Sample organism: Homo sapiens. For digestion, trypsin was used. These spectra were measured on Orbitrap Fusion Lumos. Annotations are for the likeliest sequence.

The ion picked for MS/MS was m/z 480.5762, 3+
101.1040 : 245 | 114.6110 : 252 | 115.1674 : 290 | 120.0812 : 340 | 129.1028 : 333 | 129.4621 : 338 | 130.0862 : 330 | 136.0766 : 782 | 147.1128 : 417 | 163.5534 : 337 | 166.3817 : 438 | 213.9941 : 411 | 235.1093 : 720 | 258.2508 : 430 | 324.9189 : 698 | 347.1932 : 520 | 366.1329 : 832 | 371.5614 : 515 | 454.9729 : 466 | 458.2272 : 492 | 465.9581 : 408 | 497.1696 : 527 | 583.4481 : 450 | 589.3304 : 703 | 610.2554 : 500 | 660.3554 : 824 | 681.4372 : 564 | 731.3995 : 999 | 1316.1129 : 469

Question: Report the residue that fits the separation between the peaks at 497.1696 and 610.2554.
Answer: Gap: 113.0858 | Match: leucine or isoleucine (L/I) | Residue mass: 113.0841

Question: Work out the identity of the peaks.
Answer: 147.1128 is y1, 347.1932 is y3, 589.3304 is y5, 660.3554 is y6, 731.3995 is y7, 366.1329 is b3, 497.1696 is b4, 610.2554 is b5, 129.1028 is y1-H2O, 130.0862 is y1-NH3, 458.2272 is y4-H2O, 136.0766 is imm(Y)

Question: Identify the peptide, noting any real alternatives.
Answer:
1) YSDMIVAAIQ[Deamidated]AEK - good

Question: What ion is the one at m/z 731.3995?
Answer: m/z 731.3995: y7, the last 7 residues (AAIQAEK), charge 1+.

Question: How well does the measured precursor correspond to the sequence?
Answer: The error is +3.7 ppm, given a calculated m/z of 480.5744.

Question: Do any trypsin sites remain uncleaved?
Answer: None.

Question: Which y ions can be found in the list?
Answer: y1, y3, y5, y6 and y7.